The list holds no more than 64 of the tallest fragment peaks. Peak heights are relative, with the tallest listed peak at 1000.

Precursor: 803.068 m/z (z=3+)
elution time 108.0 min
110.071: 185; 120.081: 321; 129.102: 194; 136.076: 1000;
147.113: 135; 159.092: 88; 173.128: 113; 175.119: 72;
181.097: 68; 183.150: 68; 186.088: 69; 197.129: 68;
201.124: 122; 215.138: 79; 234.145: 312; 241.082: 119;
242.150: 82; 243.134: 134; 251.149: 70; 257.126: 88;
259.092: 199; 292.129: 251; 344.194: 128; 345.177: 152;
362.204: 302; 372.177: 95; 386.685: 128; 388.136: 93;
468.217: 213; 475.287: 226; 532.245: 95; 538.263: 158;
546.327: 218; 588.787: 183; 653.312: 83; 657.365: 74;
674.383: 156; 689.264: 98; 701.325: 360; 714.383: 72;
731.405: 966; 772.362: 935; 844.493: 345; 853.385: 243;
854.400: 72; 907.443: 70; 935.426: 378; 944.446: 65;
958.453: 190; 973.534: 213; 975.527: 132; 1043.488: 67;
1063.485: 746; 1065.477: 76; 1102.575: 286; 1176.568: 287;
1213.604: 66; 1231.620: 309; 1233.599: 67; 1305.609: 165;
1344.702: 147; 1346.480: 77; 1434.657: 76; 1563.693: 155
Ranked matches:
1) HIDTAYAYQIEEEIGQAIQSK 0.99
Molecular formula: C106H163N27O37
Monoisotopic mass: 2406.1703 Da
Explained intensity: 83%
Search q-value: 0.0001
Measured neutral mass: 2406.182 Da
Peak labels: 110.071 Imm-H; 129.102 y1-H2O; 136.076 Imm-Y; 147.113 y1; 186.088 internal GQ; 215.138 internal IE-CO; 234.145 y2; 241.082 internal EE-H2O; 242.150 internal QI; 243.134 internal IE; 251.149 b2; 257.126 internal GQA; 259.092 internal EE; 292.129 internal YQ; 344.194 y3-H2O; 345.177 y3-NH3; 362.204 y3; 372.177 internal IEE; 386.685 b7 2+; 388.136 internal EEE; 468.217 b8 2+; 475.287 y4; 532.245 b9 2+; 538.263 b5; 546.327 y5; 588.787 b10 2+; 653.312 b11 2+; 674.383 y6; 701.325 b6; 714.383 y7-NH3; 731.405 y7; 772.362 b7; 844.493 y8; 935.426 b8; 973.534 y9; 1063.485 b9; 1102.575 y10; 1176.568 b10; 1213.604 y11-H2O; 1231.620 y11; 1305.609 b11; 1344.702 y12; 1434.657 b12; 1563.693 b13

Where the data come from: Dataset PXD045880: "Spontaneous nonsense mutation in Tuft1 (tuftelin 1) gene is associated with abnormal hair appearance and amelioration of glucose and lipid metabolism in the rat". The sample derives from Rattus norvegicus. The proteins had been digested by trypsin. Run on Orbitrap Exploris 480, fragmented with HCD.